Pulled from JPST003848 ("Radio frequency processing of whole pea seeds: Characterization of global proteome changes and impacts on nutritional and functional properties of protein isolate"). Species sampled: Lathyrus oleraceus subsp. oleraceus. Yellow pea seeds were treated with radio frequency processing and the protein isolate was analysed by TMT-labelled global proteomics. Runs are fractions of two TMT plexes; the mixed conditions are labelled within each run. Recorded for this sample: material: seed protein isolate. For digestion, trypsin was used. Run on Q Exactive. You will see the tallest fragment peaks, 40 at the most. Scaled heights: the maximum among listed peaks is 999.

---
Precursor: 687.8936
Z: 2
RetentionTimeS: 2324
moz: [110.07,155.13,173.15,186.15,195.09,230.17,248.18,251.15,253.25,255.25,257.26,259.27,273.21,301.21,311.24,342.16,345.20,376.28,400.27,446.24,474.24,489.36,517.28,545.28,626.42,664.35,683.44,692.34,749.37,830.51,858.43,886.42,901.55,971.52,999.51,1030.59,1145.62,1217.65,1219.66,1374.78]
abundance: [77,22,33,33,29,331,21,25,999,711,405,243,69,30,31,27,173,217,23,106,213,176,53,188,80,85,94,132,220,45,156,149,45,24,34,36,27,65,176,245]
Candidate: [TMT6plex]-DEAFGHLK[TMT6plex]
Match confidence: almost certain
PTMs: a TMT 6/10/11-plex tag on the N-terminus and a TMT 6/10/11-plex tag on K8
Monoisotopic mass: 1373.7709 Da
Error: +1.3 ppm
Explained intensity: 50%
Bond coverage: 7 of 7
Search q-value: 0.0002
Order not fixed by the main ion series: none
Assignments: imm. H (110.07), intact tag (230.17), internal-FGH (342.16), b(1) (345.20), y(1) (376.28), a(2) (446.24), b(2) (474.24), y(2) (489.36), a(3) (517.28), b(3) (545.28), y(3) (626.42), a(4) (664.35), y(4) (683.44), b(4) (692.34), b(5) (749.37), y(5) (830.51), a(6) (858.43), b(6) (886.42), y(6) (901.55), a(7) (971.52), b(7) (999.51), y(7) (1030.59), precursor (1374.78)